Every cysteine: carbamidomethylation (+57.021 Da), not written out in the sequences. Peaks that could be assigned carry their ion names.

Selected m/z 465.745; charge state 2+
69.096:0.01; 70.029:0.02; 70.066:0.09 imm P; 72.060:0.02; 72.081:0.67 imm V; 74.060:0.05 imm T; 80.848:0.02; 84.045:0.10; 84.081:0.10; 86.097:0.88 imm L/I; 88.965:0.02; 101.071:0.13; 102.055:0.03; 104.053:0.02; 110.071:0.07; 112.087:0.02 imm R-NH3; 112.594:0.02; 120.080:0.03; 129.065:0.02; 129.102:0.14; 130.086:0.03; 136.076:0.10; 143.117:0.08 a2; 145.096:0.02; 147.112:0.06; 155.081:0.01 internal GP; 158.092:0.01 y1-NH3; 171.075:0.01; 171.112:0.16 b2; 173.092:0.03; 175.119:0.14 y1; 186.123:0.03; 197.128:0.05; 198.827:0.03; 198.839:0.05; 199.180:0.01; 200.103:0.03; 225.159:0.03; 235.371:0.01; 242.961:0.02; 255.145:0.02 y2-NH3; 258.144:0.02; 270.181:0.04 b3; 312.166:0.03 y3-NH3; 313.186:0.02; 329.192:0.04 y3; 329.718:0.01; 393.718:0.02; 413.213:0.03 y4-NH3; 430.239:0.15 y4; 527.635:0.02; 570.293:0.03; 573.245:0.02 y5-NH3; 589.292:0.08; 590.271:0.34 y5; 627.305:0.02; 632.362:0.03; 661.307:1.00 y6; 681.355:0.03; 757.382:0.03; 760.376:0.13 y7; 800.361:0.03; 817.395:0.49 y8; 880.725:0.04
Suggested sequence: LGVACTGPR [almost certain]
Modified residues: only the fixed ones
Formula: C38H67N13O12S
Monoisotopic mass: 929.4753 Da
Share of listed intensity explained: 73%
Protein's organism: Schistosoma mansoni

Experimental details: The origin of the sample is Schistosoma mansoni. Conditions of this sample: material: esophageal fragment of adult worm; time: adult, 45 days after mouse infection. Cleaved with trypsin. Note that the instrument was Q Exactive HF.